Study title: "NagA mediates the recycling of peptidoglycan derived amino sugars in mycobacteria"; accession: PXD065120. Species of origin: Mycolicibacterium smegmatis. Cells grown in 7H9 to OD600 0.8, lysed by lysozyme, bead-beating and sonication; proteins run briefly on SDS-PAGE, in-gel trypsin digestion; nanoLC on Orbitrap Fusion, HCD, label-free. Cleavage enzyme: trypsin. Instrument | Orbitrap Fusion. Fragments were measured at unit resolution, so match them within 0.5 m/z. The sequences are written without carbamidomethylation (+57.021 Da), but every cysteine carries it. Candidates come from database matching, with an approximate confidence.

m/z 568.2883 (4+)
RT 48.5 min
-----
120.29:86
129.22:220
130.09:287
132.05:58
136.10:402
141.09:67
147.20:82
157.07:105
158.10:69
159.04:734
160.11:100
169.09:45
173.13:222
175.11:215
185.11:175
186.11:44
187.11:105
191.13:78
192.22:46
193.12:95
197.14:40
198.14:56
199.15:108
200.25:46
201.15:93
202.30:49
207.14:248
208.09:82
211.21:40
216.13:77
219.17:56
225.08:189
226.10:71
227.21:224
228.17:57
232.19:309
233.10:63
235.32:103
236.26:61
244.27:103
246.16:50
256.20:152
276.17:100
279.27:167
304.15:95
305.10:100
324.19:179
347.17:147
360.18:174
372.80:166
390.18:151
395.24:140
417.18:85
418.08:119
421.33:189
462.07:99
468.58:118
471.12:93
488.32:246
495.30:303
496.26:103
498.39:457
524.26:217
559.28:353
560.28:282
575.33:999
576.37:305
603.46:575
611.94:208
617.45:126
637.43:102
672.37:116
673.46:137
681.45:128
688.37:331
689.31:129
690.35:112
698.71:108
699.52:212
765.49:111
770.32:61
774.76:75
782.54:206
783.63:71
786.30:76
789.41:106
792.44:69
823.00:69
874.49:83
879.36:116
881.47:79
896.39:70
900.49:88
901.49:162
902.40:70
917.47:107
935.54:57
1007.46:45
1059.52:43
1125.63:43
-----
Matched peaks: 575.33 (y5+) | 159.04 (immonium W) | 136.10 (immonium Y) | 688.37 (y6+) | 232.19 (y2+) | 576.37 (y5+ isotope) | 495.30 (b9-H2O++) | 207.14 (b2-H2O+) | 488.32 (y4+) | 524.26 (b5+) | 175.11 (y1+) | 225.08 (b2+) | 324.19 (b3+) | 360.18 (y3+) | 395.24 (b4+) | 689.31 (y6+ isotope) | 617.45 (b11++) | 879.36 (b8+) | 765.49 (b7+) | 637.43 (b6+) | 874.49 (y7+) | 198.14 (b4++) | 1007.46 (b9+) | 197.14 (a2+)
ID: HSVAELQNKPEYWLSQQGR
Confidence: very strong
Modifications: none | Formula: C100H152N30O31 | Mass error: +0.1 ppm | Matched intensity: 39% | Bonds covered: 16 of 18 | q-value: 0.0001 | Precursor neutral mass: 2269.124 Da